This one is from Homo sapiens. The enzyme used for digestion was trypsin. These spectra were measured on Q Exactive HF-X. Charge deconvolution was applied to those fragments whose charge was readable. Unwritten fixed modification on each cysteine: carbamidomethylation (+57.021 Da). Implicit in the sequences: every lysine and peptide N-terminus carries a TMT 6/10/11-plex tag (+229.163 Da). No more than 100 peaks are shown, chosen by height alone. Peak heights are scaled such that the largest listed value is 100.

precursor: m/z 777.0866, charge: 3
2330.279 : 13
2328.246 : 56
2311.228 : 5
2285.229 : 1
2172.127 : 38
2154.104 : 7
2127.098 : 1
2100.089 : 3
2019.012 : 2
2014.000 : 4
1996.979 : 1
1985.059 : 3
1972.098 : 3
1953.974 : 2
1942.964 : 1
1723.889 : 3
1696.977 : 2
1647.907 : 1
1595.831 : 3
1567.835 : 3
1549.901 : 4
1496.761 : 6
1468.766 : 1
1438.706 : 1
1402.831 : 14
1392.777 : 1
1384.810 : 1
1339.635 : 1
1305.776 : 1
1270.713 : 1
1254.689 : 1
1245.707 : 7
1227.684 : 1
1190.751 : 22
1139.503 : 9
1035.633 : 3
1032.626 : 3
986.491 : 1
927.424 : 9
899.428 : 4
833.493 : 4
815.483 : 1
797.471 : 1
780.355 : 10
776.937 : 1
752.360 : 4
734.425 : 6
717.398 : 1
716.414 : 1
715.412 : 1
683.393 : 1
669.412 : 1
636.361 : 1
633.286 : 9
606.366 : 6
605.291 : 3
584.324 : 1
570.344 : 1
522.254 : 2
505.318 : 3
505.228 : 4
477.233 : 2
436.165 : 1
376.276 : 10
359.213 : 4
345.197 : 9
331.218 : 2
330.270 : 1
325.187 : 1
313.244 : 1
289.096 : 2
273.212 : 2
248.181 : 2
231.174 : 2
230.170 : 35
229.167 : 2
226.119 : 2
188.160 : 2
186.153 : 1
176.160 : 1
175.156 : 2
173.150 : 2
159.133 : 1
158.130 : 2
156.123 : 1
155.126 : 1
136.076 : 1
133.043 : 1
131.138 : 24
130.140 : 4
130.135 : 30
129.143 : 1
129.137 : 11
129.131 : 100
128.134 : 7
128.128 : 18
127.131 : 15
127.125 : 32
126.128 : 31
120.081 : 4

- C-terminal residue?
  That is lysine (K).

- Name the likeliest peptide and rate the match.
  DCQFFPDKVQTEK (confidence 0.99)

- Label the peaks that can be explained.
  y1 (376.276), y2 (505.318), y3 (606.366), y4 (734.425), y5 (833.493), y6 (1190.751), y7 (1305.776), y8 (1402.831), y9 (1549.901), y10 (1696.977), y12 (1985.059), b1 (345.197), b2 (505.228), b3 (633.286), b4 (780.355), b5 (927.424), b7 (1139.503), b8 (1496.761), b9 (1595.831), b10 (1723.889), b12 (1953.974), y4-H2O (716.414), y4-NH3 (717.398), y5-H2O (815.483), y8-H2O (1384.810), a2 (477.233), a3 (605.291), a4 (752.360), a5 (899.428), a8 (1468.766), a9 (1567.835), int(CQF) (436.165), int(PDK) (570.344), int(PDKV) (669.412), int(PDKVQ) (797.471), Imm-F (120.081), Imm-C(cam) (133.043), whole tag (230.170), tag reporter (126.128), tag reporter (127.125), tag reporter (127.131), tag reporter (128.128), tag reporter (128.134), tag reporter (129.131), tag reporter (129.137), tag reporter (129.143), tag reporter (130.135), tag reporter (130.140), tag reporter (131.138), whole tag M+1 (231.174)

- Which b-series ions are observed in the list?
  b1, b2, b3, b4, b5, b7, b8, b9, b10 and b12.